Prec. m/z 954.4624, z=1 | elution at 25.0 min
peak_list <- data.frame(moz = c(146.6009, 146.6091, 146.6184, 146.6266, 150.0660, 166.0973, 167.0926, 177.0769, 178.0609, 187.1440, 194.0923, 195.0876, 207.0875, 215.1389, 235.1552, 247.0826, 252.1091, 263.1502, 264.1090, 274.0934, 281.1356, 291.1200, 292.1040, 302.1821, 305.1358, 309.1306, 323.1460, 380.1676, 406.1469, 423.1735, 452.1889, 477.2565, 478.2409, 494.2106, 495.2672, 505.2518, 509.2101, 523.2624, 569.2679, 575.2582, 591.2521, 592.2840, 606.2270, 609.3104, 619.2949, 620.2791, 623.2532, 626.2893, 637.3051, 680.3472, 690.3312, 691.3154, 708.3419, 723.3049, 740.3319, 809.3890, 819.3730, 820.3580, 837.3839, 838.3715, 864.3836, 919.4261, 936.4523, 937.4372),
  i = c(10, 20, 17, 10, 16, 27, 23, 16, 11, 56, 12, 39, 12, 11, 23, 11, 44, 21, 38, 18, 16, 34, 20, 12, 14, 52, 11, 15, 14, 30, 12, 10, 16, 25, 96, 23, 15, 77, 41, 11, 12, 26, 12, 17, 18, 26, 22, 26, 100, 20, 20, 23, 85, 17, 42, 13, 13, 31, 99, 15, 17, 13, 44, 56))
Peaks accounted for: 569.2679 is y5 | 626.2893 is y6 +G | 740.3319 is y7 +N | 215.1389 is b2 +TI | 523.2624 is b5 +NGH | 637.3051 is b6 +N | 708.3419 is b7 +A | 837.3839 is b8 +E | 723.3049 is y7-NH3 | 505.2518 is b5-H2O | 619.2949 is b6-H2O | 620.2791 is b6-NH3 | 690.3312 is b7-H2O | 691.3154 is b7-NH3 | 819.3730 is b8-H2O | 820.3580 is b8-NH3 | 187.1440 is a2 | 495.2672 is a5 | 609.3104 is a6 | 680.3472 is a7 | 809.3890 is a8 | 936.4523 is parent-H2O | 937.4372 is parent-NH3 | 167.0926 is internal-GH-CO | 195.0876 is internal-GH | 252.1091 is internal-HN | 309.1306 is internal-NGH | 323.1460 is internal-HNA | 380.1676 is internal-GHNA | 423.1735 is internal-NGHN | 452.1889 is internal-HNAE
Proposed peptides:
- TINGHNAEV (prob. 0.99)
Elemental formula: C39H63N13O15
Share of listed intensity explained: 68%
Bond coverage: 7 of 8
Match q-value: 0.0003
Source protein: Heterogeneous nuclear ribonucleoproteins A2/B1 (HNRNPA2B1, P22626)
Protein positions: 176-184
Observed mass: 953.455 Da

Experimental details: Sampled organism(s): Homo sapiens. Sample details: run type: fraction series; strain: SK-N-MC expressing HLA-A*02:01; material: cells; health: Ewing sarcoma; treatment: interferon gamma; dose: 100 IU/mL; time: 24 h; extract: HLA class I peptides (bb7.2 immunoprecipitation); fraction: 9. Note that the peptides were measured with no protease digestion. The spectra come from Orbitrap Fusion, and fragmentation was by HCD.